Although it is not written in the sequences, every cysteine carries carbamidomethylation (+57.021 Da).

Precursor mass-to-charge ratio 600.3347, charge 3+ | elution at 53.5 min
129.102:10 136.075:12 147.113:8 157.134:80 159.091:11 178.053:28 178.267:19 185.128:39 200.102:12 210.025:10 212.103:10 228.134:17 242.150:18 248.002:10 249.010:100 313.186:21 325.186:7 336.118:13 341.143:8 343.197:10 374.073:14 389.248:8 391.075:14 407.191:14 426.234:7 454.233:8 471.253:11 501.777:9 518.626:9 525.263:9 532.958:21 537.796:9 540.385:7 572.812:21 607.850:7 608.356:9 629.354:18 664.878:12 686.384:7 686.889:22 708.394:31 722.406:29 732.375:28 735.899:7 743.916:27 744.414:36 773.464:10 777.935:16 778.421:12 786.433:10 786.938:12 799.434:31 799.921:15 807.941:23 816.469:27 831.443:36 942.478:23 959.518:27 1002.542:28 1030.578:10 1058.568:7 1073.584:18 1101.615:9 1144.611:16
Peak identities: 147.113 y1, 389.248 y3, 816.469 y8, 1002.542 y9, 501.777 y9^2+, 1073.584 y10, 1144.611 y11, 572.812 y11^2+, 629.354 y12^2+, 664.878 y13^2+, 708.394 y14^2+, 743.916 y15^2+, 807.941 y16^2+, 185.128 b2, 313.186 b3, 471.253 b5, 129.102 y1-H2O, 343.197 y6-NH3^2+, 799.434 y8-NH3, 454.233 b5-NH3, 525.263 b6-NH3, 157.134 a2, 159.091 imm W, 744.414 y15^2+ M+1
Peptide call: ALQASALAAWGGK[+43.0058]AANKK (0.75) or ALQASALAAWGGKAANK[+43.0058]K (0.05)
Observed mass: 1797.982 Da

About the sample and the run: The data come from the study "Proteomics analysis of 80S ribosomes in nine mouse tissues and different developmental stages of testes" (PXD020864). The analysed material came from Mus musculus. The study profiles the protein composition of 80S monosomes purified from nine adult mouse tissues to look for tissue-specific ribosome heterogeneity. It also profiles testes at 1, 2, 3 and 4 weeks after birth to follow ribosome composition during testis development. enzyme=trypsin. The mass spectrometer used was Orbitrap Fusion Lumos, with HCD as the fragmentation method.